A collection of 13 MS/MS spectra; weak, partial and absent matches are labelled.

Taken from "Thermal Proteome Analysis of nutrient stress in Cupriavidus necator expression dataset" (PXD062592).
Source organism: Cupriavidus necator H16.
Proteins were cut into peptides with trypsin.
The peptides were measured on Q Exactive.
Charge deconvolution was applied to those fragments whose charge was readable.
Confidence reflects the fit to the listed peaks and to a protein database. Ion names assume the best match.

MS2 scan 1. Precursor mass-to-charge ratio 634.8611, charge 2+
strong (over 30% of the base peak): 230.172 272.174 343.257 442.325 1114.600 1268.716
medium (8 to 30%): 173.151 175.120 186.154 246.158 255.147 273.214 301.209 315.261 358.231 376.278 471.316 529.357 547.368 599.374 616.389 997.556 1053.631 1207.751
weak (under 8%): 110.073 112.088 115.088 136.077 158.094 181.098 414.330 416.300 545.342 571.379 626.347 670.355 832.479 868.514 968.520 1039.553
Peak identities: 230.172 = whole tag; 272.174 = y2; 1268.716 = precursor; 599.374 = b4; 301.209 = b1; 175.120 = y1; 255.147 = y2-17; 273.214 = a1; 471.316 = b3; 997.556 = b8; 358.231 = b2; 670.355 = y6; 158.094 = y1-17; 868.514 = b7; 626.347 = precursor-17^2+; 571.379 = a4; 112.088 = imm R-17; 968.520 = y9
Peptide matches: {"(+229.16)-AGLQPTAEPR": 0.99}

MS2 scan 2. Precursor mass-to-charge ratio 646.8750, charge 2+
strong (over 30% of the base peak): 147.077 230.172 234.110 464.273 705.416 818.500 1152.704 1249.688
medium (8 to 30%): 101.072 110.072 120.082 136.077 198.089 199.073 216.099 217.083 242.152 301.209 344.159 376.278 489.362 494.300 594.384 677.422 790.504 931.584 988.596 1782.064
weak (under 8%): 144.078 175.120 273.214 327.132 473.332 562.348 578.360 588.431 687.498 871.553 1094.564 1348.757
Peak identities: 705.416 = b4; 818.500 = b5; 230.172 = whole tag; 147.077 = y1; 464.273 = b2; 234.110 = y2; 101.072 = imm Q; 301.209 = b1; 216.099 = y2-18; 931.584 = b6; 217.083 = y2-17; 677.422 = a4; 344.159 = y3-18; 136.077 = imm Y; 790.504 = a5; 242.152 = internal LQ; 273.214 = a1
Peptide matches: {"(+229.16)-AYLQLLQSQ": 0.99}

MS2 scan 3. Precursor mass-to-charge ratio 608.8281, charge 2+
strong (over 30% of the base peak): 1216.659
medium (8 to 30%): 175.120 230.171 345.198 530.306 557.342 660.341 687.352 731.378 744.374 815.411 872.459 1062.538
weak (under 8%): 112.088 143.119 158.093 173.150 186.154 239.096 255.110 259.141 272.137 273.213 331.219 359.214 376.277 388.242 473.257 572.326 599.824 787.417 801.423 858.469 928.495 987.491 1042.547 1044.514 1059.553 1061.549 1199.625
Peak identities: 1216.659 = precursor; 530.306 = y5; 175.120 = y1; 230.171 = whole tag; 687.352 = b5; 815.411 = b7; 872.459 = y9; 744.374 = b6; 345.198 = b1; 158.093 = y1-17; 272.137 = y2-17; 112.088 = imm R-17; 473.257 = b3; 787.417 = a7; 572.326 = b4; 928.495 = b8; 801.423 = y8; 1042.547 = b9; 388.242 = a2; 599.824 = precursor-18^2+
Peptide matches: {"(+229.16)-DAGVDGALNR": 0.99}

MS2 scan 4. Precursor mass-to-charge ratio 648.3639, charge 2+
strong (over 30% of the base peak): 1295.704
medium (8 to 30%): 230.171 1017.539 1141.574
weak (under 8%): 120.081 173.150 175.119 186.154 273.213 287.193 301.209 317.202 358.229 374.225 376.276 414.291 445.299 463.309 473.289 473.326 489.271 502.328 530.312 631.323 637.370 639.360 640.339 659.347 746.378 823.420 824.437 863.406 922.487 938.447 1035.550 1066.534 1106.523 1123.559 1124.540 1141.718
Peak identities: 230.171 = whole tag; 374.225 = b2; 376.276 = y1; 823.420 = y6; 637.370 = y4; 659.347 = b5; 287.193 = b1; 530.312 = b4; 473.289 = b3; 746.378 = b6; 922.487 = y7; 445.299 = a3; 463.309 = y2; 639.360 = precursor-18^2+
Peptide matches: {"(+229.16)-GSVGESSSK(+229.16)": 0.90}

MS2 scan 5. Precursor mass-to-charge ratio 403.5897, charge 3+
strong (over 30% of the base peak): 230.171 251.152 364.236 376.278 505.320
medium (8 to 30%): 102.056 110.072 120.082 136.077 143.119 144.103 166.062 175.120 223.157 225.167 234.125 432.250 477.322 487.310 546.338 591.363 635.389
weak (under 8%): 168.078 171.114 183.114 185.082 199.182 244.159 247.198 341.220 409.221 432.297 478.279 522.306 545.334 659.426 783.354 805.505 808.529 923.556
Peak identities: 376.278 = y1; 251.152 = b2; 364.236 = b3; 230.171 = whole tag; 505.320 = y2; 487.310 = y2-18; 102.056 = imm E; 110.072 = imm H; 591.363 = b5; 223.157 = a2; 477.322 = b4; 478.279 = internal HIIN; 341.220 = internal IIN; 244.159 = y2-18^2+
Peptide matches: {"IHIINLEK(+229.16)": 0.99}

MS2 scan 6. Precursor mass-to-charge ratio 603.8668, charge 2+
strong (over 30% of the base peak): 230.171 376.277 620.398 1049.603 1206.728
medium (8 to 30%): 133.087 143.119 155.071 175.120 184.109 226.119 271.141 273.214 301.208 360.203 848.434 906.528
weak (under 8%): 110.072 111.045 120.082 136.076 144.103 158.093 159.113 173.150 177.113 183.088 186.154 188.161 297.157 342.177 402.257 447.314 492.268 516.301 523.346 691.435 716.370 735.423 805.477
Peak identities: 1206.728 = precursor; 230.171 = whole tag; 376.277 = y1; 301.208 = b1; 273.214 = a1; 906.528 = y7; 447.314 = y2; 691.435 = y4; 516.301 = b4; 120.082 = imm F; 805.477 = y6; 402.257 = b2
Peptide matches: {"(+229.16)-ATGGPFAK(+229.16)": 0.99}

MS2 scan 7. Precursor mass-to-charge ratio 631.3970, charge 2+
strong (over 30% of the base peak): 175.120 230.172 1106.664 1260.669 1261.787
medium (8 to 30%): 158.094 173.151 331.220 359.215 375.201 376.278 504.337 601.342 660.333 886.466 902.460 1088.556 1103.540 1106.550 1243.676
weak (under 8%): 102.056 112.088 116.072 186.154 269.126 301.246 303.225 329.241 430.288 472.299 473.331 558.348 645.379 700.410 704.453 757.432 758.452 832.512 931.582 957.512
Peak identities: 1261.787 = precursor; 230.172 = whole tag; 331.220 = b1; 376.278 = y1; 504.337 = y2; 704.453 = y4; 645.379 = b4; 430.288 = b2; 558.348 = b3; 832.512 = y5; 931.582 = y6; 303.225 = a1
Peptide matches: {"(+229.16)-TVQSIQK(+229.16)": 0.90}

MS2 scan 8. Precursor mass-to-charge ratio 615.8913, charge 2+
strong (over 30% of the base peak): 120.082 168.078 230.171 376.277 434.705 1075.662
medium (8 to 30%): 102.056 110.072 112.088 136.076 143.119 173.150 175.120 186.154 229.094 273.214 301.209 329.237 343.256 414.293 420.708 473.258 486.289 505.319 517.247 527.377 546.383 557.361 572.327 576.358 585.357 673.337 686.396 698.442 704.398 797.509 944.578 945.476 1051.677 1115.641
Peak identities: 230.171 = whole tag; 376.277 = y1; 473.258 = b2; 572.327 = b3; 546.383 = y3
Peptide matches: {"(+229.16)-QDVLGLK(+229.16)": 0.40}

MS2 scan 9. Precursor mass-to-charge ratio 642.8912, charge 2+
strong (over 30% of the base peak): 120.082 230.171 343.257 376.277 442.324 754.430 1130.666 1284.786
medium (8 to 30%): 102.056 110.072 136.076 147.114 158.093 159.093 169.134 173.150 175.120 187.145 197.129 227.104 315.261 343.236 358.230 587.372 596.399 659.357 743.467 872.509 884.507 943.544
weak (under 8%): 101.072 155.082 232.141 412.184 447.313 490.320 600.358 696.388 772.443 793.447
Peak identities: 230.171 = whole tag; 1284.786 = precursor; 175.120 = y1; 102.056 = imm E; 358.230 = b1; 884.507 = b6; 158.093 = y1-17; 600.358 = b3; 101.072 = imm Q
Peptide matches: {"(+229.16)-QIEVGQLLR": 0.45}

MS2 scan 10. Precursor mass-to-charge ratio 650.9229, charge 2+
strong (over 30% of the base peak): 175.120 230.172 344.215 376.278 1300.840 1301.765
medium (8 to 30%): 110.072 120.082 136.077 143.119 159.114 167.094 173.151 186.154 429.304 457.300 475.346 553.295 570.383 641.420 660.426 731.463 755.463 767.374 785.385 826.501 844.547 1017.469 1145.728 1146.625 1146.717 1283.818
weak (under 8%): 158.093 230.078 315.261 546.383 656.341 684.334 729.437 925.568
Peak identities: 1300.840 = precursor; 230.172 = whole tag; 376.278 = y1; 344.215 = b1; 457.300 = b2; 570.383 = b3; 731.463 = y5; 844.547 = y6; 429.304 = a2; 755.463 = b5; 660.426 = y4; 826.501 = b6; 475.346 = y2; 641.420 = b4; 546.383 = y3; 925.568 = b7
Peptide matches: {"(+229.16)-NILANAVK(+229.16)": 0.70, "(+229.16)-NLLANAVK(+229.16)": 0.30}
The I/L forms fit the peaks equally well.

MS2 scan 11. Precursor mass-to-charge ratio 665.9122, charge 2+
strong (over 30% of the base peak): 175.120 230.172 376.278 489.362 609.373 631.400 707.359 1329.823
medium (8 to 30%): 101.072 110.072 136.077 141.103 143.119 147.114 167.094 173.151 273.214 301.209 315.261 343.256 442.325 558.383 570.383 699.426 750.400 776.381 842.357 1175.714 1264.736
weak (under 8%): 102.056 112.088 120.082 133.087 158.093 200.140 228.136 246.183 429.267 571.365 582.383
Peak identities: 230.172 = whole tag; 1329.823 = precursor; 376.278 = y1; 631.400 = y4; 343.256 = b1; 699.426 = b4; 442.325 = b2; 315.261 = a1; 101.072 = imm Q; 570.383 = b3; 102.056 = imm E
Peptide matches: {"(+229.16)-LVQEPSAK(+229.16) selected as M+1": 0.98}

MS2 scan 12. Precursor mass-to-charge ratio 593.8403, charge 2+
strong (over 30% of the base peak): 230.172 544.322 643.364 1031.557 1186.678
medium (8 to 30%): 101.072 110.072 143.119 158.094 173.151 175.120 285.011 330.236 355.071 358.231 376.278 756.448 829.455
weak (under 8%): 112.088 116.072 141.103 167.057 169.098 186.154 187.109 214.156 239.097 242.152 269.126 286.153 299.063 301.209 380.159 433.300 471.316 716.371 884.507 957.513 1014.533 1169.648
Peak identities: 1186.678 = precursor; 230.172 = whole tag; 643.364 = b4; 544.322 = y4; 175.120 = y1; 358.231 = b1; 829.455 = y7; 756.448 = b5; 330.236 = a1; 101.072 = imm Q; 158.094 = y1-17; 884.507 = b6; 471.316 = b2; 716.371 = y6; 286.153 = y2-17; 112.088 = imm R-17
Peptide matches: {"(+229.16)-QLGDIQQR": 0.99}

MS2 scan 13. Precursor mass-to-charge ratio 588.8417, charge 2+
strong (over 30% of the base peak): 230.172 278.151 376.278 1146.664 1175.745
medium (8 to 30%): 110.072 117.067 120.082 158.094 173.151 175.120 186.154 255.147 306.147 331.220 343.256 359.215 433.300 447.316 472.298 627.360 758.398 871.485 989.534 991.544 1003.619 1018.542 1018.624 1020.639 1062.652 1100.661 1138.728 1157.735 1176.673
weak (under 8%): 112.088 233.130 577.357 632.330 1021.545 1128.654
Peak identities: 230.172 = whole tag; 175.120 = y1; 120.082 = imm F; 158.094 = y1-17; 255.147 = y2-17; 112.088 = imm R-17
Peptide matches: {"(+229.16)-FAQLTNPR selected as M+1": 0.50, "(+229.16)-LELM(+15.99)RNR": 0.05}
Another sequence also explains some of the peaks.